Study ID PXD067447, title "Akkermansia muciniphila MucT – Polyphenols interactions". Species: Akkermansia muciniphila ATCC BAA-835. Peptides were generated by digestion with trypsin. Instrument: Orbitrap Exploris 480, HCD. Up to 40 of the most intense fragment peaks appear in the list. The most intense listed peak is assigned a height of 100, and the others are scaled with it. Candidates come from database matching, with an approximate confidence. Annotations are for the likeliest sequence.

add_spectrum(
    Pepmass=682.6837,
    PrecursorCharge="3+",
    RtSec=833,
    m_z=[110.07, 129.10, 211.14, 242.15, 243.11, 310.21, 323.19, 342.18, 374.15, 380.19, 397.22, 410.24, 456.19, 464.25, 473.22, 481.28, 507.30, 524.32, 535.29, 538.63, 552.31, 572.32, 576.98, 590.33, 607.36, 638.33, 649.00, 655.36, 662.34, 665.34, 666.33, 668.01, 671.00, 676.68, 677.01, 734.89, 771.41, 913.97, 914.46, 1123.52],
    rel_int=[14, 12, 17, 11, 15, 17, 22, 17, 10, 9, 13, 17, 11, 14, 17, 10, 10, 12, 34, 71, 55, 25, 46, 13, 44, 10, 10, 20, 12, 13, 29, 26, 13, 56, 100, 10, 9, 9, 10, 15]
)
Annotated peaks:
- 323.19: y(5)²⁺
- 572.32: y(9)²⁺
- 576.98: y(14)³⁺
- 649.00: y(16)³⁺ +TD
- 734.89: y(12)-NH3²⁺
- 913.97: y(15)-NH3²⁺
- 676.68: p-H2O³⁺
- 677.01: p-NH3³⁺
Top candidate: TTDDKLNDRLNDRINSR (confidence 60%); alternatively something unlisted (confidence 40%)